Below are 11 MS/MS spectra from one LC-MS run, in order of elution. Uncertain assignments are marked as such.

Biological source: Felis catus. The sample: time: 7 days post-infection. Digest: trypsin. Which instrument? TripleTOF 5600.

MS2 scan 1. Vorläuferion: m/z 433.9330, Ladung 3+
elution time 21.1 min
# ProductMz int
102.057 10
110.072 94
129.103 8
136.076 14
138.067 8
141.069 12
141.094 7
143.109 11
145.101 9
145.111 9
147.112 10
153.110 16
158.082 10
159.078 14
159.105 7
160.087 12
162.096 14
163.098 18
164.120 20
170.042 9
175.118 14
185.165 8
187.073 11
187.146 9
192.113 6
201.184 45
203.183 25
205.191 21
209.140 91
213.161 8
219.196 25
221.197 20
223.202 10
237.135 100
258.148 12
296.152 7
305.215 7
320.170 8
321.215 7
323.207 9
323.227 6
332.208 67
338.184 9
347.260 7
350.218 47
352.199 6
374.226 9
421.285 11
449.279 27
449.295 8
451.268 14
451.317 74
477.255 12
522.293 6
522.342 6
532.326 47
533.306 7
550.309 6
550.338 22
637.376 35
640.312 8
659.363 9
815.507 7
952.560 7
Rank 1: none found
Measured neutral mass: 1298.777 Da

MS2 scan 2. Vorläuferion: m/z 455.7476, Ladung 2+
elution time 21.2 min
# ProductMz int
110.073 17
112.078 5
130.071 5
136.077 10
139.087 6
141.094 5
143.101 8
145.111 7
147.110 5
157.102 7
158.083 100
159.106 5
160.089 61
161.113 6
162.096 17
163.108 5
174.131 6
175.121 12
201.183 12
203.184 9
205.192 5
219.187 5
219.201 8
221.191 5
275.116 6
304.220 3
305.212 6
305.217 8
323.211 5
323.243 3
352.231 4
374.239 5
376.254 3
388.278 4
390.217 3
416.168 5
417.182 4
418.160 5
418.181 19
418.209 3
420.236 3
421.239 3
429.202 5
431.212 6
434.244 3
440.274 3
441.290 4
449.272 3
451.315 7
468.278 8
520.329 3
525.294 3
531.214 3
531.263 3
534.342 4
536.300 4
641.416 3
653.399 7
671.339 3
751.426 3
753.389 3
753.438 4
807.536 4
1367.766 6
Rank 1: no confident match
Measured neutral mass: 909.481 Da

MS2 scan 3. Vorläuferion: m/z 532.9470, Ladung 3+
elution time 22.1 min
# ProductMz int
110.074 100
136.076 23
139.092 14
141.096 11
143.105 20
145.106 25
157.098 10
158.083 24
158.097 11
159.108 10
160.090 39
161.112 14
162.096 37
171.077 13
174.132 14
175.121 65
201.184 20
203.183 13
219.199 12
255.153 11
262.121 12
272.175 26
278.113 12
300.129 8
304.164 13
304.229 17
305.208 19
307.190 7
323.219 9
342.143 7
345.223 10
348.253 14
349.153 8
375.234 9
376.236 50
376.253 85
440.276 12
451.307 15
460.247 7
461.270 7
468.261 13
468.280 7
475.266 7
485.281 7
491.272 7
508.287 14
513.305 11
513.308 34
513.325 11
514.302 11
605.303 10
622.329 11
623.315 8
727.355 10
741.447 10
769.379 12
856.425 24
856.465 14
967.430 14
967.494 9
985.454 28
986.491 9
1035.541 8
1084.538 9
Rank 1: (+304.21)-AHVESFNYAVR (confidence 80%)
Measured neutral mass: 1595.819 Da
Peak assignments:
H immonium 110.074
Y immonium 136.076
y1 175.121
y3 345.223
a1 348.253
SFN internal 349.153
b1 376.253
y4 508.287
b2 513.308
y5-NH3 605.303
y5 622.329
y7 856.425
y9 1084.538

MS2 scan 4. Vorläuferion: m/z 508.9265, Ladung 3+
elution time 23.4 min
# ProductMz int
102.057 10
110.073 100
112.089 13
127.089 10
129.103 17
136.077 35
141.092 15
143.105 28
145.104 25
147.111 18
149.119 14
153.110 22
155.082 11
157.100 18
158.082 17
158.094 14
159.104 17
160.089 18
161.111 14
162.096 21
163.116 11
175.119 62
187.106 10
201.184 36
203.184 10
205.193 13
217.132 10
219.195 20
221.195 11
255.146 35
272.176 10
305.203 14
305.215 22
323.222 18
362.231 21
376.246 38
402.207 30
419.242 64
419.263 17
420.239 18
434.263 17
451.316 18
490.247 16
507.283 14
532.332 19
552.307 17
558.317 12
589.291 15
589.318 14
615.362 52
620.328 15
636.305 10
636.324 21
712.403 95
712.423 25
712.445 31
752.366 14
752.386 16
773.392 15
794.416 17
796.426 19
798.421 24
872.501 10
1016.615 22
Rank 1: (+304.21)-AMEHYVSMPR (confidence 85%)
Monoisotopic mass: 1523.7532 Da
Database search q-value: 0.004
Protein match: All-trans-retinol 13,14-reductase (RETSAT, A0ABI7W0M5)
Measured neutral mass: 1523.758 Da
Order not fixed by the main ion series: S7-M8
Peak assignments:
H immonium 110.073
R-NH3 immonium 112.089
Y immonium 136.077
y1-NH3 158.094
y1 175.119
y2-NH3 255.146
y2 272.176
cleaved tag 305.215
b1 376.246
y4 490.247
b2 507.283
y5 589.318
b3 636.324
y6 752.386
b4 773.392

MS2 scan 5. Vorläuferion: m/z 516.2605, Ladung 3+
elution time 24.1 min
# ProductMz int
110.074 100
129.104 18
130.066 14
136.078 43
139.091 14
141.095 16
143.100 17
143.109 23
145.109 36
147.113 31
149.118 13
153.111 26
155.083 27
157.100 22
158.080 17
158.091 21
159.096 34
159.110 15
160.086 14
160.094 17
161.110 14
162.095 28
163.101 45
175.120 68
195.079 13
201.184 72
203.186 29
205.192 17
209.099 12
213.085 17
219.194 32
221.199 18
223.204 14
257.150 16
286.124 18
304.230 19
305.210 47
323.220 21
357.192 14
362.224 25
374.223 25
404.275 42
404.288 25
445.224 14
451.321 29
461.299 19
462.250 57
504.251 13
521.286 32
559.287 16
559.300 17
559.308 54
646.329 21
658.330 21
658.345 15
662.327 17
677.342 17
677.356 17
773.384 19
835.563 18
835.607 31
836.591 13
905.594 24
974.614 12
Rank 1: (+304.21)-WADPDHFAQR (confidence 70%)
Measured neutral mass: 1545.760 Da
Peak assignments:
H immonium 110.074
y1-NH3 158.091
y1 175.120
y3-NH3 357.192
y4 521.286
y5 658.345
b3 677.356

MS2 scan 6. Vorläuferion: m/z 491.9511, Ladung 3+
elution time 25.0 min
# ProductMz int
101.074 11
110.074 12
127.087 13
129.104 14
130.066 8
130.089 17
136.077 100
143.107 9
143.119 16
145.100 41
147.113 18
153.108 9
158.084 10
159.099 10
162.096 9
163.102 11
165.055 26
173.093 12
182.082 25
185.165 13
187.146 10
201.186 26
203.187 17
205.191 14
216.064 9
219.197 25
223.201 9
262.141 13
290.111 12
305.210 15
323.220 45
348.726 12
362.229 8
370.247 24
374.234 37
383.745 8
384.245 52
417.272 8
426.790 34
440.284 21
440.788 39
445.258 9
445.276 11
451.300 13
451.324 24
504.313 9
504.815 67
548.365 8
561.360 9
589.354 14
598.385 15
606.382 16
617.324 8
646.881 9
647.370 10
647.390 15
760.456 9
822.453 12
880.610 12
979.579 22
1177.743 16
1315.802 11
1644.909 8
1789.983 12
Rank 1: unassigned
Measured neutral mass: 1472.831 Da

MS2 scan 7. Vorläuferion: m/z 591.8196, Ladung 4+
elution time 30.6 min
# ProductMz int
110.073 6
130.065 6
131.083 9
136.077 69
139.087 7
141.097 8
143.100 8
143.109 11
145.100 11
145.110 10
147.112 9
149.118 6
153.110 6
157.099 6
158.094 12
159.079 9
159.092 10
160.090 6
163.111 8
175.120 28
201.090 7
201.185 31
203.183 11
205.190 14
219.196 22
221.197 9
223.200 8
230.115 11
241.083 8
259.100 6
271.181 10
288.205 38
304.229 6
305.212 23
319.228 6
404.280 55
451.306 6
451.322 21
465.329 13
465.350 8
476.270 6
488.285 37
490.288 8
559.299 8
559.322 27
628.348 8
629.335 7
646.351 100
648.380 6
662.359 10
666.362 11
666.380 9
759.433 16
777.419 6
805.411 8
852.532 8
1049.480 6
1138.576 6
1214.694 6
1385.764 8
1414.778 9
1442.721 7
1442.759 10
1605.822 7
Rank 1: none found
Measured neutral mass: 2363.249 Da

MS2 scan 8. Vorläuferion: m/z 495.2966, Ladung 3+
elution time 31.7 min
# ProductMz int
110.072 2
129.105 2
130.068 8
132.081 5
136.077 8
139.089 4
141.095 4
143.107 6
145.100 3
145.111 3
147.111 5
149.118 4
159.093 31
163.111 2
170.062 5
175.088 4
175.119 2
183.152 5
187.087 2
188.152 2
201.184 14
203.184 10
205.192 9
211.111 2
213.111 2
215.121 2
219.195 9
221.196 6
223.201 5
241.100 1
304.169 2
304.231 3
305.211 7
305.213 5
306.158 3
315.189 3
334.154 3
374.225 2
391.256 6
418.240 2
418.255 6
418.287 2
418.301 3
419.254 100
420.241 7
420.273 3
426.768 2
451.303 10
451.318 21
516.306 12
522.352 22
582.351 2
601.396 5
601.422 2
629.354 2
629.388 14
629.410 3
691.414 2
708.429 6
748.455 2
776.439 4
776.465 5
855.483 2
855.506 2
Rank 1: (+304.21)-NPLFWAK(+304.21) (confidence 90%)
Monoisotopic mass: 1482.8808 Da
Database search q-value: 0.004
Protein match: Carboxylic ester hydrolase (CEL, A0ABI7Y7X0)
Measured neutral mass: 1482.868 Da
Order not fixed by the main ion series: none
Peak assignments:
W immonium 159.093
cleaved tag 305.211
FW-CO internal 306.158
FW internal 334.154
a1 391.256
b1 419.254
y1 451.318
b2 516.306
y2 522.352
a3 601.396
b3 629.388
y3-NH3 691.414
y3 708.429
b4 776.465
y4 855.506

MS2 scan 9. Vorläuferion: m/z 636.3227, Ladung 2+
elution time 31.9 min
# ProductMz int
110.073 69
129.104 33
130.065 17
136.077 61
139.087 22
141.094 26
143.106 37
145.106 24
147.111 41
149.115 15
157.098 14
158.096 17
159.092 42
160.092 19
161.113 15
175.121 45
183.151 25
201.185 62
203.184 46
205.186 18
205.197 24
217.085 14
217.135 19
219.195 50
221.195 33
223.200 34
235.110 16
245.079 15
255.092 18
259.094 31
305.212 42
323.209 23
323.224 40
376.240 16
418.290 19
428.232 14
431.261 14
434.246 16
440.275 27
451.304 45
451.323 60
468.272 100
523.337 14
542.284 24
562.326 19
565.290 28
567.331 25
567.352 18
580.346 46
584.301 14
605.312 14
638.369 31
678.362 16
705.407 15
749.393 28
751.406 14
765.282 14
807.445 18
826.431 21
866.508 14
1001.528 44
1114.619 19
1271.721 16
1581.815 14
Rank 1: no confident match
Measured neutral mass: 1270.631 Da

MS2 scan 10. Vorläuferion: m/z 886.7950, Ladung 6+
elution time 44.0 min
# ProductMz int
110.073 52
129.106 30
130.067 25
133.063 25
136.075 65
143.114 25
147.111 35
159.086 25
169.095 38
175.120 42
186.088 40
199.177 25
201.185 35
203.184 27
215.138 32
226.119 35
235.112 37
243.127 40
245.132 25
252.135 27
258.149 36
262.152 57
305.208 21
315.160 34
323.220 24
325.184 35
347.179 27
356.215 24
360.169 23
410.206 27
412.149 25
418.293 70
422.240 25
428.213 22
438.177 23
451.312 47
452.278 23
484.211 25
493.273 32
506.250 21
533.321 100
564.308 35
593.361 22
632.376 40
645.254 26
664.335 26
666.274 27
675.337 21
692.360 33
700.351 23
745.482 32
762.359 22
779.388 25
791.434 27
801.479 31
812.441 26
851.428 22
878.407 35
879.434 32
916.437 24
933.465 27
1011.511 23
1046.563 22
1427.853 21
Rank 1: unidentified
Measured neutral mass: 5314.726 Da

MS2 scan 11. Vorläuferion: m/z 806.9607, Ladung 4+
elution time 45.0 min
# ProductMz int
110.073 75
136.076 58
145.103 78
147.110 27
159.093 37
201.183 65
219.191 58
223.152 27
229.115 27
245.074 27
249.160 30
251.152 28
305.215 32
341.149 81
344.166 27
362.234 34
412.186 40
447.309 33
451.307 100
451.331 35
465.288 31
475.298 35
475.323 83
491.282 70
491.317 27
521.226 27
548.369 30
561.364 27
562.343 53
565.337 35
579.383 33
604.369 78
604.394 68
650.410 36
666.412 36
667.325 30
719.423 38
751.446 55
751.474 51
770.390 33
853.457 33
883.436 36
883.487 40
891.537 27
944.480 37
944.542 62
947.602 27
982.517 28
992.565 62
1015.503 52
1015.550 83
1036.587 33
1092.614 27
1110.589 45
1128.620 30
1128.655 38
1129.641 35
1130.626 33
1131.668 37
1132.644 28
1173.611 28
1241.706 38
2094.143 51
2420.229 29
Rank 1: unidentified
Measured neutral mass: 3223.814 Da